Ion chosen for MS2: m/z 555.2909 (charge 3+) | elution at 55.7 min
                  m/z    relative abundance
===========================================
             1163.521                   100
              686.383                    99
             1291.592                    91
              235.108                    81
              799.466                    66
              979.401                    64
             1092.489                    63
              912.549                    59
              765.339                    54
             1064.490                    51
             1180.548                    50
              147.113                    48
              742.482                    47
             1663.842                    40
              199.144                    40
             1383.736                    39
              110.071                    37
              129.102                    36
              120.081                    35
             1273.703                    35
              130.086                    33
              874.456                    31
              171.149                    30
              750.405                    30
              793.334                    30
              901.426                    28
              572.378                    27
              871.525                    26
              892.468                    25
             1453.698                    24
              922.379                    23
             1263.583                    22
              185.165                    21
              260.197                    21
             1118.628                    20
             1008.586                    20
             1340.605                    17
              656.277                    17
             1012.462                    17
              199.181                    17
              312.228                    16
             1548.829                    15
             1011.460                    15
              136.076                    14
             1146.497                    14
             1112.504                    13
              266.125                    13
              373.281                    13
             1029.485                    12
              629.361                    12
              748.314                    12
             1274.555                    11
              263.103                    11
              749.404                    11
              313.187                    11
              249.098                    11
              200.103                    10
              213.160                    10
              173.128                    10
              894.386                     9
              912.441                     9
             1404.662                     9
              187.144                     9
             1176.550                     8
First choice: DFQHQHEGIAQLLK (confidence 99%)
Molecular formula: C74H114N22O22
Mass error: +1.8 ppm
Bond coverage: 12 of 13
Precursor neutral mass: 1662.851 Da
Residues the ladder does not order: H4-Q5
Ion assignments: 1163.521 b10 | 1291.592 b11 | 235.108 a2 | 979.401 b8 | 1092.489 b9 | 765.339 a6 | 1064.490 a9 | 147.113 y1 | 742.482 y7 | 110.071 imm(H) | 129.102 y1-H2O | 120.081 imm(F) | 1273.703 y11 | 130.086 y1-NH3 | 793.334 b6 | 572.378 y5 | 871.525 y8 | 922.379 b7 | 1263.583 a11 | 260.197 y2 | 1118.628 y10-H2O | 1008.586 y9 | 656.277 b5 | 1548.829 y13 | 1146.497 b10-NH3 | 266.125 int(QH) | 373.281 y3 | 1274.555 b11-NH3 | 263.103 b2 | 313.187 int(IAQ) | 200.103 int(AQ) | 894.386 a7 | 1404.662 b12 | 187.144 y3^2+

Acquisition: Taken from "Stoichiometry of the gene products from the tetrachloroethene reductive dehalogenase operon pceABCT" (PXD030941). Cell-free extracts and soluble and membrane fractions from cultures grown on H2 with tetrachloroethene were analysed by discovery shotgun proteomics. These runs guided peptide selection for a targeted, heavy-peptide quantification. Enzymatic digestion was performed using trypsin. Source instrument: Orbitrap Exploris 480.